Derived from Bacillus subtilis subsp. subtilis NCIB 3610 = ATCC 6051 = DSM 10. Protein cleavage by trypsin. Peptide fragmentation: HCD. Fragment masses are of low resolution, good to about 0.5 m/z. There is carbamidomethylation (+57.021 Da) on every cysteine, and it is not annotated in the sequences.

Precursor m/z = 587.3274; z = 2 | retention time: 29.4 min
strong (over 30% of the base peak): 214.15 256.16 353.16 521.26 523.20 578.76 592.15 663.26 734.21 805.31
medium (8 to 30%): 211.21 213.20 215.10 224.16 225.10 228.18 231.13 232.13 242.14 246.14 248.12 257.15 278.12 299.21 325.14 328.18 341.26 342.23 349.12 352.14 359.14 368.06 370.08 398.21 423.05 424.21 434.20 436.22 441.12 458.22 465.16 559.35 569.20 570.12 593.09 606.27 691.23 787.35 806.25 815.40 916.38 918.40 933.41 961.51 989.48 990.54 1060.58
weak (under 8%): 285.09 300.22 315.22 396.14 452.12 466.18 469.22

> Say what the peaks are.
ion	m/z
y2	248.12
y4	434.20
y5	521.26
y6	592.15
y7	691.23
y8	805.31
y9	918.40
y10	989.48
y11	1060.58
b3	256.16
y2-NH3	231.13
y3-H2O	359.14
y8-H2O	787.35
b5-H2O	465.16
a3	228.18
a4	341.26
parent-H2O^2	578.76
y6 isotope	593.09
y8 isotope	806.25
y10 isotope	990.54

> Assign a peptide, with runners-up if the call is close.
LAAINVASGETK, probability 99%

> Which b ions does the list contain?
b3.